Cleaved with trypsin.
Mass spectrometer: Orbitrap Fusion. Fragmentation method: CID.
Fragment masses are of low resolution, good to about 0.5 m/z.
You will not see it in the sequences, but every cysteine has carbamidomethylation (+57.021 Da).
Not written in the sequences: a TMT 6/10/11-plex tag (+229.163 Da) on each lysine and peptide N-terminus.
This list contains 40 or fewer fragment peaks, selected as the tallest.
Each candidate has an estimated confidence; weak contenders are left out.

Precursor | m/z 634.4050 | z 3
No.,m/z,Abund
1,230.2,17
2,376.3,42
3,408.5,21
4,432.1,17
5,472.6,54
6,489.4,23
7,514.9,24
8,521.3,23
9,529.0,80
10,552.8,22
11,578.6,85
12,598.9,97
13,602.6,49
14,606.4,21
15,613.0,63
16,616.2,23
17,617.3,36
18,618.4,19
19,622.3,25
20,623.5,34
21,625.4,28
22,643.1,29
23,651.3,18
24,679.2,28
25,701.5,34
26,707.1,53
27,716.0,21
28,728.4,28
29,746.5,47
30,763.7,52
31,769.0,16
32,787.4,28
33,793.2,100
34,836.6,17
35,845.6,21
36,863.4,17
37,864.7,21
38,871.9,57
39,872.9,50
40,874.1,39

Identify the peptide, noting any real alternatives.
VKEQLVEQLK
Reliability: very high, 99%
Could also be: none found

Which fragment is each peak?
376.3: y1 +K; 489.4: y2 +L; 617.3: y3 +Q; 746.5: y4 +E; 845.6: y5 +V; 408.5: b3^2 +VKE; 472.6: b4^2 +Q; 529.0: b5^2 +L; 578.6: b6^2 +V; 643.1: b7^2 +E; 707.1: b8^2 +Q; 763.7: b9^2 +L; 728.4: y4-H2O; 787.4: y9^2 or a3; 618.4: y3 13C

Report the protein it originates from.
RUN domain-containing protein 1 (RUNDC1, Q96C34), residues 262 to 271.

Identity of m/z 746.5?
Identity of m/z 746.5: y4 - the last 4 residues (EQLK), charge 1+.

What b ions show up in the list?
b3, b4, b5, b6, b7, b8 and b9.

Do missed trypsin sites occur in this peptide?
1 left uncut: after K2.